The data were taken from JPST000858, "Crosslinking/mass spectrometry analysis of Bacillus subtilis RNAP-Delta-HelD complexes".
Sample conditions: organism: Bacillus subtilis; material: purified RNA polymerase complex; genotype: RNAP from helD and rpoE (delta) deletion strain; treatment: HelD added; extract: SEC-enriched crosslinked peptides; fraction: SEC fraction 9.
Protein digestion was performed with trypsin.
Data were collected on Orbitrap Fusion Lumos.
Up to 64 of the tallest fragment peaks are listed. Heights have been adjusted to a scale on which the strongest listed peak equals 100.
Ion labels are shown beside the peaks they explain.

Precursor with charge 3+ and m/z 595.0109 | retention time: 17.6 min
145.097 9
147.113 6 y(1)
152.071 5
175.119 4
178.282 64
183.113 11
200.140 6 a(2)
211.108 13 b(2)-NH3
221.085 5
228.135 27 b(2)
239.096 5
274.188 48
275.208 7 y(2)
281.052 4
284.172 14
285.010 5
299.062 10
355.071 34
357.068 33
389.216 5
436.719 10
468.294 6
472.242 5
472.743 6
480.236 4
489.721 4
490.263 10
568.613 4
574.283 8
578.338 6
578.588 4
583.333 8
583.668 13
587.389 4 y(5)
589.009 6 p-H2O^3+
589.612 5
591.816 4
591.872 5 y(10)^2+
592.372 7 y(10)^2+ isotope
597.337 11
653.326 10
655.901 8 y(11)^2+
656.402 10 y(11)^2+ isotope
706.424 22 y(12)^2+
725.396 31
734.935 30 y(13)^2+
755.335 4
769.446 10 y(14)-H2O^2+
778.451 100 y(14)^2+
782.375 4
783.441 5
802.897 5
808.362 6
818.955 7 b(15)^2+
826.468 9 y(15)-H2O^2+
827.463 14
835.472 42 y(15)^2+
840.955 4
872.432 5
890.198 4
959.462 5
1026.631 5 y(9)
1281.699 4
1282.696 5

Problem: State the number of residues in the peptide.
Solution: A total of 16 residues.

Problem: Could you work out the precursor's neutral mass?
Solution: The neutral mass is 1782.011 Da, from (m/z − 1.00728) × 3.

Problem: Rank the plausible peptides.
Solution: LNSGTQRPTQIVNVKK - very high

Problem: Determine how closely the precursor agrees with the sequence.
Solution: That is an error of -0.2 ppm, since the calculated m/z is 595.0110.

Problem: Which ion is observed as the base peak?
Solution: At m/z 778.451 the ion is y(14)^2+, which denotes the last 14 residues (SGTQRPTQIVNVKK), charge 2+.

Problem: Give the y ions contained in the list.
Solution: y1, y2, y5, y9, y10, y11, y12, y13, y14 and y15.